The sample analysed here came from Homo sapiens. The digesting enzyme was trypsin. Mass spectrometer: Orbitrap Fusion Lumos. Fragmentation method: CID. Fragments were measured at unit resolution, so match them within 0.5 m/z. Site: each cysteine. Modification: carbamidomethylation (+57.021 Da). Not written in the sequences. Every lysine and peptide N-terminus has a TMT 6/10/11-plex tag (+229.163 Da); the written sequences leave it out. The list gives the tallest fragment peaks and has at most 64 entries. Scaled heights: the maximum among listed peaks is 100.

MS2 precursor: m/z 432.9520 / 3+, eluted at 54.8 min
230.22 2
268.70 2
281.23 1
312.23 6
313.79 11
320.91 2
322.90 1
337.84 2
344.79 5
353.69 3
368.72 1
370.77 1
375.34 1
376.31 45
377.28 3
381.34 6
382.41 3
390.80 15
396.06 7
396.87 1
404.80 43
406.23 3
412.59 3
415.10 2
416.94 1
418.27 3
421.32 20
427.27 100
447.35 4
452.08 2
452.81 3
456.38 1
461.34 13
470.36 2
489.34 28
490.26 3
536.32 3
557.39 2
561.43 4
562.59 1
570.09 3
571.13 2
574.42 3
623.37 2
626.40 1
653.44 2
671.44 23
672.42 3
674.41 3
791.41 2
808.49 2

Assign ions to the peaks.
376.31 y1, 489.34 y2, 313.79 y3++, 421.32 y5++, 557.39 b3, 671.44 b4, 808.49 b5, 404.80 b5++, 461.34 b6++, 427.27 prec-H2O+++, 377.28 y1 13C, 490.26 y2 13C, 672.42 b4 13C

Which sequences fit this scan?
LLTNHLK (high)

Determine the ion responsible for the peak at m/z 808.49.
m/z 808.49 is b5: the first 5 residues (LLTNH), charge 1+.

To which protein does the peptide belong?
Actin-related protein 6 (ACTR6, Q9GZN1), residues 179 to 185 (other genes whose proteins hold it: 1).

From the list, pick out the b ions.
b3, b4, b5 and b6.